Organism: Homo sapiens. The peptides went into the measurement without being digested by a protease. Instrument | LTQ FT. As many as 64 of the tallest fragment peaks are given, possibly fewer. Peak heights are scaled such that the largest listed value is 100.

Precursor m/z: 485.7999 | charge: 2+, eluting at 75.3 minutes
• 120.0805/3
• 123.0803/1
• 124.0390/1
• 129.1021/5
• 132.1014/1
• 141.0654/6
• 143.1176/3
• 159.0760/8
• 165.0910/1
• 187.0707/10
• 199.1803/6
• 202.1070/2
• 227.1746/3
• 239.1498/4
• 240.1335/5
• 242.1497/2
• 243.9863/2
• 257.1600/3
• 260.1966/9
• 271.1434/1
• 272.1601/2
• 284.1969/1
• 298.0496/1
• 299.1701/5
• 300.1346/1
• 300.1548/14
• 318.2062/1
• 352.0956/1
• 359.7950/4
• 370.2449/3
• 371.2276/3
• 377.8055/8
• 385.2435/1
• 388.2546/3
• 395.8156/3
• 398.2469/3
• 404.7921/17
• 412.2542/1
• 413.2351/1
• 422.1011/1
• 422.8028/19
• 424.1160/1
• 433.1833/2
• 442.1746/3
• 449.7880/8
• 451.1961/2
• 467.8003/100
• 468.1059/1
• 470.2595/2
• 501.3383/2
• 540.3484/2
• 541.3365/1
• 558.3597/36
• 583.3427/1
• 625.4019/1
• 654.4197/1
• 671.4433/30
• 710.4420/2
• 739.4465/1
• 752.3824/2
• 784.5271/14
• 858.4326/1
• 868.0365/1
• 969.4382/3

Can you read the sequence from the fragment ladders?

With m/z 485.7999 and charge 2+, the precursor has a neutral mass of 969.585 Da.

y ladder, starting at 19.018 for water plus a proton, read from the C-terminus:
y1 132.1014: +113.0836 = L/I
y2 260.1966: +128.0952 = K
y3 388.2546: +128.0580 = Q
y4 501.3383: +113.0837 = L/I
y5 558.3597: +57.0214 = G
y6 671.4433: +113.0836 = L/I
y7 784.5271: +113.0838 = L/I
MH+ - last y ion: 186.07 = a gap (could be W, or A + D, or E + G, in either order)

The b ions, taken from the N-terminus, build up from a proton (1.007):
b ion 187.0707: +186.0634 = a gap (could be W, or A + D, or E + G, in either order)
b ion 300.1548: +113.0841 = L/I
b ion 413.2351: +113.0803 = L/I
b ion 470.2595: +57.0244 = G
b ion 583.3427: +113.0832 = L/I
Remaining mass between the last b ion and MH+ - H2O: 369.24 = a gap of unknown composition

What the steps support is <186.0634>LLGLQKL; they leave the rest open. Mass does not tell L from I, so L stands for either.

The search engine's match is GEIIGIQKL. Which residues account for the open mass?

- GE: calculated 186.064, observed 186.0634
Whole peptide: calculated 969.586 Da, measured 969.585.

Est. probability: 99%
Fragment annotation: [(132.1014, "y(1)"), (159.0760, "a(2)"), (187.0707, "b(2)"), (260.1966, "y(2)"), (272.1601, "a(3)"), (284.1969, "int(IIG)"), (299.1701, "int(GIQ)"), (300.1548, "b(3)"), (370.2449, "y(3)-H2O"), (371.2276, "y(3)-NH3"), (385.2435, "a(4)"), (388.2546, "y(3)"), (412.2542, "int(IGIQ)"), (413.2351, "b(4)"), (470.2595, "b(5)"), (501.3383, "y(4)"), (541.3365, "y(5)-NH3"), (558.3597, "y(5)"), (583.3427, "b(6)"), (654.4197, "y(6)-NH3"), (671.4433, "y(6)"), (784.5271, "y(7)")]